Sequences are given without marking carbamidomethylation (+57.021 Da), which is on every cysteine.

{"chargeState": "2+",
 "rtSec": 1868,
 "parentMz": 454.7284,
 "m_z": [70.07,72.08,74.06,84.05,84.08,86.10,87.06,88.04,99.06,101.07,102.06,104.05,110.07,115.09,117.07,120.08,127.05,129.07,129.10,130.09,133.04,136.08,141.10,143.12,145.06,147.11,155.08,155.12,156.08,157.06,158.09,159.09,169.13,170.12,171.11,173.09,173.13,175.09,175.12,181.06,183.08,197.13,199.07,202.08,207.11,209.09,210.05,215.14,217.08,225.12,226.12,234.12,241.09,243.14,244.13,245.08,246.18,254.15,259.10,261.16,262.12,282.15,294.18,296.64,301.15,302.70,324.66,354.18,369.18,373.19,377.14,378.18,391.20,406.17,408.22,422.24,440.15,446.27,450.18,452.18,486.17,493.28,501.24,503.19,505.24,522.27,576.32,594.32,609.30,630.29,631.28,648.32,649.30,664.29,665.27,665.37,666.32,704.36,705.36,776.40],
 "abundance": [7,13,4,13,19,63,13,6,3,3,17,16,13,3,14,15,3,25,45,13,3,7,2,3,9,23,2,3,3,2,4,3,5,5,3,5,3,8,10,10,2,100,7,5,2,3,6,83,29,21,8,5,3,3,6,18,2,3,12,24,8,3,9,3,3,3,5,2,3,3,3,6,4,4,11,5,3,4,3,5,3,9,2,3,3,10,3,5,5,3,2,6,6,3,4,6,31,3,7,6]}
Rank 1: EIGSNFNK
Probability: 0.99
Mods: none; Formula: C39H61N11O14; Calculated mass: 907.4399 Da; Explained intensity: 48%; Bond coverage: 6 of 7; Species: Caenorhabditis elegans; Precursor neutral mass: 907.442 Da; Order not fixed by the main ion series: E1-I2
Peak assignments: 215.14 is a2 | 86.10 is immonium L/I | 129.10 is y1-H2O | 666.32 is y6 | 261.16 is y2 | 147.11 is y1 | 225.12 is b2-H2O | 84.08 is immonium K-NH3 | 102.06 is a1 | 120.08 is immonium F | 84.05 is immonium E-H2O | 130.09 is y1-NH3 | 87.06 is immonium N | 259.10 is int(GSN) | 408.22 is y3 | 522.27 is y4 | 244.13 is y2-NH3 | 649.30 is y6-NH3 | 648.32 is y6-H2O | 609.30 is y5 | 324.66 is y6-H2O 2+ | 406.17 is int(GSNF) | 391.20 is y3-NH3 | 243.14 is b2 | 241.09 is int(GSN-H2O) | 369.18 is b4-H2O | 505.24 is y4-NH3 | 630.29 is b6-H2O | 296.64 is y5-NH3 2+ | 282.15 is b3-H2O | 631.28 is b6-NH3

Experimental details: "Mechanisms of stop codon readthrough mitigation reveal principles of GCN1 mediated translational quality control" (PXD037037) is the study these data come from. Species in the dataset: Caenorhabditis elegans and Homo sapiens. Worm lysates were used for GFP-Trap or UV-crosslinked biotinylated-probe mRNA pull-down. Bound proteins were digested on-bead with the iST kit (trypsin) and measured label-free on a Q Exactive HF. The sample was digested using trypsin. The measurements used Q Exactive HF as the mass spectrometer and HCD for fragmentation.